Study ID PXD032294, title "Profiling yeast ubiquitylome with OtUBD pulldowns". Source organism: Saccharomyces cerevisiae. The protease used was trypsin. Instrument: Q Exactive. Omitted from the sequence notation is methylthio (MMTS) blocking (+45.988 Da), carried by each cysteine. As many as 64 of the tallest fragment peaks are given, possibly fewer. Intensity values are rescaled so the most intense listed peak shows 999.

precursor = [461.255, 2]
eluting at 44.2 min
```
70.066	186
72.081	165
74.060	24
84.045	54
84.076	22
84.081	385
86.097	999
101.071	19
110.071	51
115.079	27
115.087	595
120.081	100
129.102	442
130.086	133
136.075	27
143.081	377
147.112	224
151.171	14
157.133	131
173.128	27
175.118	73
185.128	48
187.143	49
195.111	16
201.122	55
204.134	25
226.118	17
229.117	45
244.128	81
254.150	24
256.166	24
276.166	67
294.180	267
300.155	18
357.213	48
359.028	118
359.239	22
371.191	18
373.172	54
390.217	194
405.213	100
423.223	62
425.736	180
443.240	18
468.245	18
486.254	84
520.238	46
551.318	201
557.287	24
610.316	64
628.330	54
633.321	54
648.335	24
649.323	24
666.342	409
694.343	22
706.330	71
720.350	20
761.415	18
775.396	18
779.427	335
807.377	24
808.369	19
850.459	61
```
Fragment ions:
147.112  y1 +K
294.180  y2 +F
423.223  y3 +E
551.318  y4 +K
666.342  y5 +D
779.427  y6 +L
390.217  y6²⁺
850.459  y7 +A
425.736  y7²⁺
143.081  b2 +AA
256.166  b3 +L
371.191  b4 +D
628.330  b6 +KE
775.396  b7 +F
129.102  y1-H2O
130.086  y1-NH3
405.213  y3-H2O
648.335  y5-H2O
649.323  y5-NH3
761.415  y6-H2O
610.316  b6-H2O
115.087  a2
157.133  int(AL-CO)
185.128  int(AL)
201.122  int(LD-CO)
229.117  int(LD)
244.128  int(DK)
300.155  int(ALD)
357.213  int(LDK)
373.172  int(DKE)
486.254  int(LDKE)
520.238  int(DKEF)
84.045  imm E-H2O
84.081  imm K-NH3
86.097  imm L/I
120.081  imm F
Rank 1: AALDKEFK
Estimated confidence: 0.99
Formula: C42H68N10O13
Cleavages seen: 7 of 7
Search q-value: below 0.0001
Protein match: FACT complex subunit SPT16 (SPT16, P32558)
Protein positions: 802-809
Observed mass: 920.495 Da